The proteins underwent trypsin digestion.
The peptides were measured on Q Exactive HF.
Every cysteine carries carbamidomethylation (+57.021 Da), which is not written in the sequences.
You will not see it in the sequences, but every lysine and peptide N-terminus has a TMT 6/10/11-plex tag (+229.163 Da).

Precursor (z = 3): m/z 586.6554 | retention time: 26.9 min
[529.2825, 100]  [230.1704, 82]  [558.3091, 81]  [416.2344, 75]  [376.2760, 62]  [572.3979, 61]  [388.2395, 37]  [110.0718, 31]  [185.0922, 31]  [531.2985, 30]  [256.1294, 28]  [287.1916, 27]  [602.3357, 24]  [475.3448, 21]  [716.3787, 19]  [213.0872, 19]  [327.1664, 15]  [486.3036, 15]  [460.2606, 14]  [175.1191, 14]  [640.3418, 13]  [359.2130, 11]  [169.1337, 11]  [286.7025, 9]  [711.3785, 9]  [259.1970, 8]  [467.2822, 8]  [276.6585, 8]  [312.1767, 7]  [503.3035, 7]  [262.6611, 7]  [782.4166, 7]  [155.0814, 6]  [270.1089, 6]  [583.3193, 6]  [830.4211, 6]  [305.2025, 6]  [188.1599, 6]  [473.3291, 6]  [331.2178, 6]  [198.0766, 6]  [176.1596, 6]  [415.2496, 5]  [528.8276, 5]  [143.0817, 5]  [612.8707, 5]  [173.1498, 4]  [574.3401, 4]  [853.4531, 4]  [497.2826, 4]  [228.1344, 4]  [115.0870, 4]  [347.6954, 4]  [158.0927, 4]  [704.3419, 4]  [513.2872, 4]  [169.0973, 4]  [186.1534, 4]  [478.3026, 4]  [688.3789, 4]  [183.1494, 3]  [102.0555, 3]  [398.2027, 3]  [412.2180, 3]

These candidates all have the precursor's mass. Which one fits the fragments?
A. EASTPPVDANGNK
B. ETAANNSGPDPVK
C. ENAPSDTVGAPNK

Candidate B. A count of matched b and y ions gives 2 for A, 10 for B and 2 for C.

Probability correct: 0.99
Fragment annotation:
| m/z | ion |
|---|---|
| 102.0555 | imm. E |
| 230.1704 | tag ion |
| 270.1089 | internal-GPD |
| 286.7025 | y3^2 |
| 331.2178 | a1 |
| 359.2130 | b1 |
| 376.2760 | y1 |
| 460.2606 | b2 |
| 475.3448 | y2 |
| 503.3035 | a3 |
| 513.2872 | b3-18 |
| 531.2985 | b3 |
| 572.3979 | y3 |
| 574.3401 | a4 |
| 602.3357 | b4 |
| 688.3789 | a5 |
| 716.3787 | b5 |
| 830.4211 | b6 |